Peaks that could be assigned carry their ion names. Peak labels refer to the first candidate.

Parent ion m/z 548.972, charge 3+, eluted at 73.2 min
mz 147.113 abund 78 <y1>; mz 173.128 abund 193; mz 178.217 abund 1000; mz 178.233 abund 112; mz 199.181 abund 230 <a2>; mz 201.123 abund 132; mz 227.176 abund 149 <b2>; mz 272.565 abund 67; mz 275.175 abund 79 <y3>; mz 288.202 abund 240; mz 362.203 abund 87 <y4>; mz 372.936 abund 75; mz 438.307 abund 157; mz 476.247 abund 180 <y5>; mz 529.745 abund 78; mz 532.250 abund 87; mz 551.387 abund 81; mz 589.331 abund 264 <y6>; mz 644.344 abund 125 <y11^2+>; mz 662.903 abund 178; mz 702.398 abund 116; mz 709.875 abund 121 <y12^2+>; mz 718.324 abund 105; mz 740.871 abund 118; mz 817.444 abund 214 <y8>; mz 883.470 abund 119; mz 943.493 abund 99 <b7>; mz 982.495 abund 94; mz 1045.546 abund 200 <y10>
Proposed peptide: ILMK(gg)DIDILNSAGK [99%]
Elemental formula: C71H125N19O23S; Share of listed intensity explained: 38%; Bond coverage: 10 of 13; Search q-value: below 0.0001; Measured neutral mass: 1643.894 Da

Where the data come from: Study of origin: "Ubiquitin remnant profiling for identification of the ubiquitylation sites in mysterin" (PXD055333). In terms of species, the sample is from Homo sapiens. The proteins had been digested by trypsin. MS2 spectra: HCD, acquired on Orbitrap Fusion Lumos.